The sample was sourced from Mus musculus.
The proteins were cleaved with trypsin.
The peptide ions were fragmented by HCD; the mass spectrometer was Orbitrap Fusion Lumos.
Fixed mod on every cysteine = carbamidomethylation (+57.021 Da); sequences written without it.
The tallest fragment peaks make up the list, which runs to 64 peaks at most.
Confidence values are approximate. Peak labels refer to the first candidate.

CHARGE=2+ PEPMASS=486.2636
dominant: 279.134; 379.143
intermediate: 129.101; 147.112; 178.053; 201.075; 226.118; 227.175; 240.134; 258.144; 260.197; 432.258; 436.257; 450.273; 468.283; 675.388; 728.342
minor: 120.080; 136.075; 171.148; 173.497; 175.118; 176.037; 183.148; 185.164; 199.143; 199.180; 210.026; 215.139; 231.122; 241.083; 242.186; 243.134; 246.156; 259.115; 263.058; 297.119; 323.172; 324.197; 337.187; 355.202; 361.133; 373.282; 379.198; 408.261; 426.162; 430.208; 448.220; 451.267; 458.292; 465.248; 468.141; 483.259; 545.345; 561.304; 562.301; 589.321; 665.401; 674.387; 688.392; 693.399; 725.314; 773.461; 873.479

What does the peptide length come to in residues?
It has 8 residues.

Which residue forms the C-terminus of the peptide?
Y (tyrosine).

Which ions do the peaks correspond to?
279.134 is y(2), 436.257 is internal PQPI, 675.388 is b(6)-H2O, 240.134 is b(2)-H2O, 258.144 is b(2), 465.248 is b(4)-H2O, 562.301 is b(5)-H2O, 693.399 is b(6), 483.259 is b(4), 451.267 is internal KPQP, 323.172 is internal PQP, 136.075 is imm. Y, 665.401 is a(6), 355.202 is b(3), 337.187 is b(3)-H2O

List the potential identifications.
EKPQPIPY
Match probability: 90%
Other candidates: -

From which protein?
Glucose-6-phosphate 1-dehydrogenase X (G6pdx, Q00612), residues 475 to 482.